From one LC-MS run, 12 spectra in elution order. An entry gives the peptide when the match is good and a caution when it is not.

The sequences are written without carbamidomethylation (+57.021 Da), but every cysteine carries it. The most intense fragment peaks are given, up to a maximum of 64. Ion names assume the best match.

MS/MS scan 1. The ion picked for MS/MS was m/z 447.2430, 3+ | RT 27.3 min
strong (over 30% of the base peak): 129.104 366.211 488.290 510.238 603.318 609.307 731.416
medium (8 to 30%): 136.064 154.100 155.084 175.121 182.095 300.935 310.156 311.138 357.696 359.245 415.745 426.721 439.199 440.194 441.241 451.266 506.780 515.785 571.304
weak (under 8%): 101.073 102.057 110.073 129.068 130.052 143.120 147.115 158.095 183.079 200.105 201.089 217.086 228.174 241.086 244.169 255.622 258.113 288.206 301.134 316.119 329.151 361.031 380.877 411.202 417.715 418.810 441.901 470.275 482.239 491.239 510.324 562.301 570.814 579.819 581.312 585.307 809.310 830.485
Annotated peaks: a(1) = 101.073; imm. E = 102.057; y(1)-17 = 158.095; y(1) = 175.121; b(2)-18 = 182.095; b(2)-17 = 183.079; b(2) = 200.105; internal EA = 201.089; internal VK = 228.174; y(2) = 288.206; b(3)-18 = 310.156; b(3)-17 = 311.138; internal DEA = 316.119; y(6)-17^2+ = 357.696; y(3) = 359.245; y(6)^2+ = 366.211; y(10)^3+ = 380.877; a(4) = 411.202; y(7)^2+ = 415.745; b(8)-18^2+ = 417.715; b(8)^2+ = 426.721; b(4) = 439.199; precursor-18^3+ = 441.241; y(8)^2+ = 451.266; y(4)-18 = 470.275; b(9)-18^2+ = 482.239; y(4) = 488.290; b(9)^2+ = 491.239; y(9)^2+ = 506.780; b(5) = 510.238; y(10)-17^2+ = 562.301; y(10)^2+ = 570.814; a(6) = 581.312; y(5)-18 = 585.307; y(5) = 603.318; b(6) = 609.307; y(6) = 731.416; y(7) = 830.485
Rank 1: QAQE[Dehydrated]AVKDEAIR - probable
Modifications: dehydration on E4 | Cleavages seen: 10 of 11 | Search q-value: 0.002

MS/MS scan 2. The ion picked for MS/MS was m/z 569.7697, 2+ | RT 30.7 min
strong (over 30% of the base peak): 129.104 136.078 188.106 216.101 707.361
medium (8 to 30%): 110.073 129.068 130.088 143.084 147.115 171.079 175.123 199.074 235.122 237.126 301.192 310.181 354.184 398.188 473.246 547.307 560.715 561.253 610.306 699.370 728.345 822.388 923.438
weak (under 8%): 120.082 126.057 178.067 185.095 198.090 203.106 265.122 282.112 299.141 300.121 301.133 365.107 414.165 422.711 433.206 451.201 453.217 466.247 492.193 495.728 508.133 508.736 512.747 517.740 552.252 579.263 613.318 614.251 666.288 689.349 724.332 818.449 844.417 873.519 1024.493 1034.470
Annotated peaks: imm. H = 110.073; y(1)-18 = 129.104; y(1)-17 = 130.088; imm. Y = 136.078; y(1) = 147.115; internal TT-18 = 185.095; a(2) = 188.106; b(2)-18 = 198.090; b(2)-17 = 199.074; internal TT = 203.106; b(2) = 216.101; internal PH = 235.122; b(3)-18 = 299.141; b(3)-17 = 300.121; internal HY = 301.133; y(2) = 310.181; y(5)^2+ = 354.184; internal PHY = 398.188; b(4)-18 = 414.165; internal TDPH = 451.201; y(7)-18^2+ = 453.217; y(3) = 473.246; y(8)^2+ = 512.747; precursor-17^2+ = 561.253; y(4) = 610.306; b(6) = 666.288; y(5) = 707.361; y(6) = 822.388; y(7) = 923.438; y(8) = 1024.493
Rank 1: NTTDPHYYK - secure
Modifications: none | Cleavages seen: 8 of 8 | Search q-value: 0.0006

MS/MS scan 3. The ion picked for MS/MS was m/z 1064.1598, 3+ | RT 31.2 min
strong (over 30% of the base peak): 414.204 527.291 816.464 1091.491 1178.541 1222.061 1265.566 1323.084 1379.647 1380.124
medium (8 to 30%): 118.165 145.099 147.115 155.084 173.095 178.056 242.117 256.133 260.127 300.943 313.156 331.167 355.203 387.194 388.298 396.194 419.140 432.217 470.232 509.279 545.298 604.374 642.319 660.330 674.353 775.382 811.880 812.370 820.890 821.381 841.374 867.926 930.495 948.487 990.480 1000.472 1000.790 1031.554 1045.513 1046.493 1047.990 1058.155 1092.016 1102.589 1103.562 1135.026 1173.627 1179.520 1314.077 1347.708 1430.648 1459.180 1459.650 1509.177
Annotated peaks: a(2) = 145.099; y(1) = 147.115; b(2)-18 = 155.084; b(2) = 173.095; internal TTG-18 = 242.117; b(3)-18 = 256.133; internal TTG = 260.127; b(4)-18 = 313.156; b(4) = 331.167; internal GTID = 387.194; y(3) = 388.298; b(5)-18 = 414.204; b(5) = 432.217; b(6)-18 = 527.291; b(6) = 545.298; y(5) = 604.374; b(7)-18 = 642.319; b(7) = 660.330; y(13)^2+ = 674.353; y(15)^2+ = 775.382; y(7) = 816.464; y(17)^2+ = 867.926; y(8) = 930.495; y(20)^2+ = 990.480; y(9) = 1031.554; y(21)^2+ = 1047.990; precursor-17^3+ = 1058.155; y(10) = 1102.589; y(23)^2+ = 1135.026; y(11) = 1173.627; y(24)^2+ = 1178.541; y(25)^2+ = 1222.061; y(26)^2+ = 1265.566; y(27)-18^2+ = 1314.077; y(27)^2+ = 1323.084; y(13) = 1347.708; y(28)^2+ = 1379.647; y(31)^2+ = 1509.177
Rank 1: ATTGTIDSSSSSDSSAANSDSSAATNPDSEKIK selected as M+1 - secure
Modifications: none | Cleavages seen: 21 of 32 | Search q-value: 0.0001 | Organism: Carnobacterium divergens

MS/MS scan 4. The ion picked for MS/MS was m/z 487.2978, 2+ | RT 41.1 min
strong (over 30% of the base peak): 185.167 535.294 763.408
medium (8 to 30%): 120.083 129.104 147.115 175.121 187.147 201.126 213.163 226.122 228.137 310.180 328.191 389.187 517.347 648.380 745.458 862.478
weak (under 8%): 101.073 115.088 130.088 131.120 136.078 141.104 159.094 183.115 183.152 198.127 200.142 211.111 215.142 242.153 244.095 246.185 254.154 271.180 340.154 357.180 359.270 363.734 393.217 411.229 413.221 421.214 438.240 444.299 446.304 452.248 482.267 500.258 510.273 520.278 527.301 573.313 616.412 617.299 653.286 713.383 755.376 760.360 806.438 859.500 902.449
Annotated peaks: y(1)-18 = 129.104; y(1)-17 = 130.088; y(1) = 147.115; a(2) = 200.142; b(2)-17 = 211.111; y(4)-17^2+ = 215.142; b(2) = 228.137; y(2) = 246.185; b(3)-17 = 340.154; b(3) = 357.180; y(3) = 359.270; b(4)-18 = 438.240; y(4) = 446.304; y(5) = 517.347; y(6) = 616.412; y(7) = 745.458; y(8) = 859.500
Rank 1: LNEVASLVK selected as M+1 - probable
Modifications: none | Cleavages seen: 8 of 8 | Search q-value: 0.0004 | Organism: Carnobacterium divergens

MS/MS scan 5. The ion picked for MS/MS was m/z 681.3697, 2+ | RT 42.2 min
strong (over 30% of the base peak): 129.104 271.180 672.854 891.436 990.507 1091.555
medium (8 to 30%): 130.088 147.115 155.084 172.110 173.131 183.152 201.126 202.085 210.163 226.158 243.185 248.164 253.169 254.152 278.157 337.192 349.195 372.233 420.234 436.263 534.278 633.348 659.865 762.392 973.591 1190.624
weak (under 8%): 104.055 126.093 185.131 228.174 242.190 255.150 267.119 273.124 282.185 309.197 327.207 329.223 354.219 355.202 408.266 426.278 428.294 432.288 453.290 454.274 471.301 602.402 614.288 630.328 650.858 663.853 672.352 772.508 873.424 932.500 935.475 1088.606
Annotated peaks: imm. M = 104.055; y(1)-18 = 129.104; y(1)-17 = 130.088; y(1) = 147.115; b(1) = 172.110; internal VT-28 = 173.131; internal VT = 201.126; a(2) = 243.185; b(2)-18 = 253.169; b(2)-17 = 254.152; b(2) = 271.180; y(2) = 278.157; y(3) = 349.195; b(3)-18 = 354.219; b(3)-17 = 355.202; b(3) = 372.233; y(4) = 420.234; b(4)-18 = 453.290; b(4)-17 = 454.274; b(4) = 471.301; y(5) = 534.278; y(6) = 633.348; precursor-17^2+ = 672.854; y(7) = 762.392; y(8)-18 = 873.424; y(8) = 891.436; y(9) = 990.507; y(10) = 1091.555; y(11) = 1190.624
Rank 1: [Carbamyl]-KVTVEEVNAAMK - probable
Modifications: carbamylation on the N-terminus | Cleavages seen: 11 of 11 | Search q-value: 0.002

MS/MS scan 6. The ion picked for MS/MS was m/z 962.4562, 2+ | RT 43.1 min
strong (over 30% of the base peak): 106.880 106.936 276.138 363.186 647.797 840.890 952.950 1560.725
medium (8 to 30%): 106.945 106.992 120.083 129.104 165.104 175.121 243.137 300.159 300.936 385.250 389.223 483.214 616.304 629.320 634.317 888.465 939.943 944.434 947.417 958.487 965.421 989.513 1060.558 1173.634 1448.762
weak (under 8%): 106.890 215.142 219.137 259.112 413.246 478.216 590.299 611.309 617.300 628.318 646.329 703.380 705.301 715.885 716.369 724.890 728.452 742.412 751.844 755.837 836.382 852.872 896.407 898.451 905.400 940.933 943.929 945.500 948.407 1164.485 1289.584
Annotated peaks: y(1) = 175.121; a(2) = 215.142; b(2) = 243.137; b(3) = 300.159; y(3) = 363.186; a(4) = 385.250; b(4) = 413.246; y(4) = 478.216; y(8)^2+ = 483.214; b(6)-18 = 611.309; y(5)-18 = 616.304; b(6) = 629.320; y(5) = 634.317; y(11)^2+ = 647.797; b(7) = 742.412; y(13)^2+ = 755.837; y(7) = 836.382; y(15)^2+ = 840.890; y(16)-18^2+ = 896.407; y(8)-18 = 947.417; y(8)-17 = 948.407; precursor-18^2+ = 952.950; b(9) = 958.487; y(8) = 965.421; y(10)-17 = 1164.485; b(12) = 1289.584; b(14) = 1560.725
Rank 1: IEGITDLTDESDRDGMR selected as M+1 - secure
Modifications: none | Cleavages seen: 11 of 16 | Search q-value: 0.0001 | Organism: Carnobacterium divergens

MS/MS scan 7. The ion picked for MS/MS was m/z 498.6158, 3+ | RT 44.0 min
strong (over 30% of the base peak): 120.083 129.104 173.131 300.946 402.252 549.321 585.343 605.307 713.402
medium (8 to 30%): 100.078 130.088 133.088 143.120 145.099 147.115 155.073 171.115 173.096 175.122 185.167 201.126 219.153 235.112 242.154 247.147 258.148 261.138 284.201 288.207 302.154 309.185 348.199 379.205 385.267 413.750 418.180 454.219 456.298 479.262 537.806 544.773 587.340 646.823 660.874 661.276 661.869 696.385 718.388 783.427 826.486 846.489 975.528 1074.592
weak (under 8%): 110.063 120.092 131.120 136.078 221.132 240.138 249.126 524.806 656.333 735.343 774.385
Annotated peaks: imm. F = 120.083; y(1)-18 = 129.104; y(1)-17 = 130.088; a(2) = 145.099; y(1) = 147.115; b(2) = 173.096; b(3)-18 = 302.154; internal TFV = 348.199; y(3) = 379.205; y(8)-18^2+ = 479.262; y(9)^2+ = 537.806; y(10)^2+ = 587.340; y(5) = 605.307; y(11)^2+ = 660.874; y(6) = 718.388; y(7) = 846.489; y(8) = 975.528; y(9) = 1074.592
Rank 1: ATFVVEKLPETMK selected as M+1 - secure
Modifications: none | Cleavages seen: 9 of 12 | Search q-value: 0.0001 | Organism: Carnobacterium divergens

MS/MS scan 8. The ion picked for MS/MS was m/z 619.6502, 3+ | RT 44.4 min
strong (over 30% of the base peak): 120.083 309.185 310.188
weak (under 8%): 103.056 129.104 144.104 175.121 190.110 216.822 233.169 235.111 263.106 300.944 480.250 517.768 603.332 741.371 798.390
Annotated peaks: imm. F = 120.083; a(2) = 233.169; y(13)^2+ = 741.371; y(14)^2+ = 798.390
Rank 1: FLNGGYEDVKNELTEK selected as M+1 - uncertain

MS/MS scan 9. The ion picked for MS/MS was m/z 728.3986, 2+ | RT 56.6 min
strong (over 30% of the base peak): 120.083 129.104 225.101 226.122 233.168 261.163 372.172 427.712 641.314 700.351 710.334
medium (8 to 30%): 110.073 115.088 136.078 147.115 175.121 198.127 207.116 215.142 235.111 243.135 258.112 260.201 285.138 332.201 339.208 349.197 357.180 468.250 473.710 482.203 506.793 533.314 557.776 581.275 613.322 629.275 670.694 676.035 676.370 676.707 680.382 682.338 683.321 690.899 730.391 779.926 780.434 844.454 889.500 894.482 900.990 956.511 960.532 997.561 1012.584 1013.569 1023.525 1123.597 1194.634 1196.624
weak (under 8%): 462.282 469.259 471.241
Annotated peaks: imm. F = 120.083; y(1)-18 = 129.104; imm. Y = 136.078; y(1) = 147.115; a(2) = 233.168; b(2) = 261.163; b(3) = 332.201; y(3) = 349.197; internal NEL = 357.180; y(4) = 462.282; y(5) = 533.314; y(8) = 889.500; y(9) = 960.532; y(10) = 1123.597; y(11) = 1194.634
Rank 1: FIAYANELALMAK selected as M+1 - secure
Modifications: none | Cleavages seen: 8 of 12 | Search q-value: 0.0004

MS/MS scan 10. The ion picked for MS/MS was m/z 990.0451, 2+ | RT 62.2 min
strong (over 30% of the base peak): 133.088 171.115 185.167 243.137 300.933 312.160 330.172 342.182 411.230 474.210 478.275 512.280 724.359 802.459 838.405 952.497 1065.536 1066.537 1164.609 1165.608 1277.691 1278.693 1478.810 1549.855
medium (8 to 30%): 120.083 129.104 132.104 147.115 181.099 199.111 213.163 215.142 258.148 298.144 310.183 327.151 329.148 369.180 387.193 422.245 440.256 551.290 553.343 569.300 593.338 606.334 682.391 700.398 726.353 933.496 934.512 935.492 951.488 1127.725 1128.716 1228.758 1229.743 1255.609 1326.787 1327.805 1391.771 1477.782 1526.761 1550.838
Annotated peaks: y(1)-18 = 129.104; y(1) = 147.115; a(2) = 215.142; b(2) = 243.137; internal SVA = 258.148; y(2) = 310.183; b(3)-18 = 312.160; b(3) = 330.172; internal NLN = 342.182; internal ESVA = 387.193; y(3) = 411.230; y(4) = 512.280; b(6)-18 = 569.300; b(7)-18 = 682.391; b(7) = 700.398; y(6) = 724.359; y(7) = 838.405; y(8) = 951.488; y(8) isotope = 952.497; y(9) = 1065.536; y(9) isotope = 1066.537; y(10) = 1164.609; y(10) isotope = 1165.608; y(11) = 1277.691; y(11) isotope = 1278.693
Rank 1: IESVASLLVNLNPDTTYK selected as M+2 - favoured or IESVASLLVN[Deamidated]LNPDTTYK selected as M+1 - outside chance
The 1 Da shift has two readings: isotope or deamidation.
Organism: Carnobacterium divergens

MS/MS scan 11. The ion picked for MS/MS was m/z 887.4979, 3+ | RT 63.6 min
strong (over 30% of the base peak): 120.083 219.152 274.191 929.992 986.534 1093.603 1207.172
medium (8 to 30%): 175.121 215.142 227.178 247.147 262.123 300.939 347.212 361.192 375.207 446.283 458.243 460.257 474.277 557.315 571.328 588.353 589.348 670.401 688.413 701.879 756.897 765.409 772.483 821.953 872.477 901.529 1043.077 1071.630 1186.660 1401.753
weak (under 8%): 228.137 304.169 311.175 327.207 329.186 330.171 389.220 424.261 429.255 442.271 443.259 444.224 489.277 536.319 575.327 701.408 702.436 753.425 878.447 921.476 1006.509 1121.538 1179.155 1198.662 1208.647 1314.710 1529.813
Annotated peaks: imm. F = 120.083; y(1) = 175.121; internal LT = 215.142; a(2) = 219.152; internal LL = 227.178; internal GGL = 228.137; b(2) = 247.147; internal FGG = 262.123; y(2) = 274.191; b(3) = 304.169; internal LQS-18 = 311.175; internal LQS = 329.186; internal LDT = 330.171; b(4) = 361.192; internal FGGL = 375.207; y(3) = 389.220; internal EALK = 442.271; internal TLLD = 443.259; a(5) = 446.283; y(4) = 460.257; b(5) = 474.277; y(10)^2+ = 536.319; b(6)-18 = 557.315; y(5)-17 = 571.328; b(6) = 575.327; y(5) = 588.353; b(7)-18 = 670.401; b(7) = 688.413; y(14)-17^2+ = 756.897; y(14)^2+ = 765.409; y(7) = 772.483; y(15)^2+ = 821.953; y(16)^2+ = 872.477; y(8) = 901.529; y(17)-17^2+ = 921.476; y(17)^2+ = 929.992; y(18)^2+ = 986.534; y(19)^2+ = 1043.077; y(10) = 1071.630; y(20)^2+ = 1093.603; y(11) = 1186.660; y(23)-17^2+ = 1198.662; y(23)^2+ = 1207.172; y(12) = 1314.710; y(13) = 1401.753; y(14) = 1529.813
Rank 1: VFGGLTLLDTLQSQDGIEALKADVR selected as M+1 - secure
Modifications: none | Cleavages seen: 21 of 24 | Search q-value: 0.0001 | Organism: Carnobacterium divergens

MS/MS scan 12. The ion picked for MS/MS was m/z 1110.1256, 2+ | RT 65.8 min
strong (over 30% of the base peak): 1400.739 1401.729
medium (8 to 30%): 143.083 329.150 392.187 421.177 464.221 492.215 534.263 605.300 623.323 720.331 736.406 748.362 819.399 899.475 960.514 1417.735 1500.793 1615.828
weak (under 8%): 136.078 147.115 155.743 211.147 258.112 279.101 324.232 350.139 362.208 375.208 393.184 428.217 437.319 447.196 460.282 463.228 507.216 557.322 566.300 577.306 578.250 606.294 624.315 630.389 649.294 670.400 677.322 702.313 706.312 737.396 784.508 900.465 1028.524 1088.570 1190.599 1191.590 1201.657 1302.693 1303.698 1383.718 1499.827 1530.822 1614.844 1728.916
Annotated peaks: y(1) = 147.115; y(4) = 460.282; y(6) = 630.389; b(7)-18 = 670.400; y(9) = 960.514; y(10) = 1088.570; y(11) = 1201.657; y(13) = 1417.735; y(14) = 1530.822
Rank 1: VFGGLTLLDTLQSQDGIEALK selected as M+1 - probable
Modifications: none | Cleavages seen: 8 of 20 | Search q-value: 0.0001 | Organism: Carnobacterium divergens

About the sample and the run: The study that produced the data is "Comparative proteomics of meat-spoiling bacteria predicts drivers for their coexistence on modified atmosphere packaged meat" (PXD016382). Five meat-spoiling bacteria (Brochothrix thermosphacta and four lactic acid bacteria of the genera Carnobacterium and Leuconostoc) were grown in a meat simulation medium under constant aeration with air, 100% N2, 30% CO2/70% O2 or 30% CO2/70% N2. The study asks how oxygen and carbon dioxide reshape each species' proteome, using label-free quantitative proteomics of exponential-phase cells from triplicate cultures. The protease used was trypsin. Peptides were fragmented with HCD and the spectra were recorded on Q Exactive HF-X.